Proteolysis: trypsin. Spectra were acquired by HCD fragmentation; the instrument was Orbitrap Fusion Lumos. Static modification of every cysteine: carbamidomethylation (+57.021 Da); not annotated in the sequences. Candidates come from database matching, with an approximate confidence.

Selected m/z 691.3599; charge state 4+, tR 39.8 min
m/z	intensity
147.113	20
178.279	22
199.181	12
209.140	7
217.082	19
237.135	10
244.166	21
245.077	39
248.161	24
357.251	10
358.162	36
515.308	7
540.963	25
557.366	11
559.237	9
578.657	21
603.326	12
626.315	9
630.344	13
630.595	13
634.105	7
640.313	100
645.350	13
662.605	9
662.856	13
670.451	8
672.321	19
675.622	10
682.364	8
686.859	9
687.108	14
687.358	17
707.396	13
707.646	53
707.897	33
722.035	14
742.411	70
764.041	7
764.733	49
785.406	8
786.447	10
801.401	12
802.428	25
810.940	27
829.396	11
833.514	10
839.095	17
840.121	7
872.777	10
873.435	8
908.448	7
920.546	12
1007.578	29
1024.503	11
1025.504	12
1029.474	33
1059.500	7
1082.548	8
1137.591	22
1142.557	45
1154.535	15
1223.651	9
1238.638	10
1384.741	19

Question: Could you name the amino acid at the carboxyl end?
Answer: The residue is lysine (K).

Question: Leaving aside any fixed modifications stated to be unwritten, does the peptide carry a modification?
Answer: None to report.

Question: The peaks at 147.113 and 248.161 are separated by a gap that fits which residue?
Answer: The separation is 101.048, consistent with threonine (T) at residue mass 101.048.

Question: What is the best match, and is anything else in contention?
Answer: DELIKDDAEIHVPEEQAARELITK 99%

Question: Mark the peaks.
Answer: {"y1": 147.113, "int HV-CO": 209.140, "a2": 217.082, "int HV": 237.135, "b2": 245.077, "y2": 248.161, "b3": 358.162, "y9++": 515.308, "y14+++": 540.963, "y15+++": 578.657, "y22++++": 630.344, "y22++++ M+1": 630.595, "b11++": 640.313, "y17+++": 645.350, "y23++++": 662.605, "y23++++ M+1": 662.856, "precursor-H2O++++": 686.859, "precursor-NH3++++": 687.108, "precursor-NH3++++ M+1": 687.358, "y19+++": 722.035, "y13++": 742.411, "y20+++": 764.733, "b21+++": 801.401, "y21+++": 802.428, "y14++": 810.940, "b7": 829.396, "b22+++": 839.095, "y22+++": 840.121, "b23+++": 872.777, "b9": 1029.474, "y19++": 1082.548, "y20-H2O++": 1137.591, "b10": 1142.557, "y12": 1384.741}